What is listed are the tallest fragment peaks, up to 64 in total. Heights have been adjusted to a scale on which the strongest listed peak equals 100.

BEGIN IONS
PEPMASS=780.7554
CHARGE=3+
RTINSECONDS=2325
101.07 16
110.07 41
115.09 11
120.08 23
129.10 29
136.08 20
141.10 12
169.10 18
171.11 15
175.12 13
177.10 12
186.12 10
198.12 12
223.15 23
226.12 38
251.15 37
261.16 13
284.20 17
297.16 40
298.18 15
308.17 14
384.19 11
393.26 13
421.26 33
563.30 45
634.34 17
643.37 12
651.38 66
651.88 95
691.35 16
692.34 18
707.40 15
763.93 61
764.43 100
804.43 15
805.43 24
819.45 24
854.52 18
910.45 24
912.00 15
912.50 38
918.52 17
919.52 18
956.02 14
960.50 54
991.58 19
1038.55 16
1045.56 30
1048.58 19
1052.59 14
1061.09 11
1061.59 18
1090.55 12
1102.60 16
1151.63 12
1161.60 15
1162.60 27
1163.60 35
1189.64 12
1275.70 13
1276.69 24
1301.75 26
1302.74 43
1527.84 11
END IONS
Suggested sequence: HLGIPAETAAEVLKEFAPPGHR (99%)
Modified residues: none
Chemical formula: C106H166N30O30
Calculated monoisotopic mass: 2339.2386 Da
Explained intensity: 28%
Bonds covered: 10 of 21
Species: Akkermansia muciniphila
Precursor neutral mass: 2339.244 Da
Peaks accounted for:
- imm. H, 110.07
- imm. F, 120.08
- y1, 175.12
- a2, 223.15
- b2, 251.15
- int(LGI), 284.20
- b3, 308.17
- a4, 393.26
- b4, 421.26
- y5, 563.30
- y6, 634.34
- b14-NH3++, 707.40
- y8, 910.45
- y18++, 960.50
- y9, 1038.55
- y20++, 1045.56
- b11, 1090.55
- y10, 1151.63

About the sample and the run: Taxon: Akkermansia muciniphila ATCC BAA-835. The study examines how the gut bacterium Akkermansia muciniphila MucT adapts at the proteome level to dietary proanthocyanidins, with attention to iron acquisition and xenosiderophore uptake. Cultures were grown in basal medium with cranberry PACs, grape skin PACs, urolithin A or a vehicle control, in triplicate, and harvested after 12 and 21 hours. Sample conditions: strain: MucT (ATCC BAA-835); material: cells; medium: basal medium; treatment: vehicle control; time: 12 h. Proteolytic enzyme: trypsin. Setup: Orbitrap Exploris 480, HCD.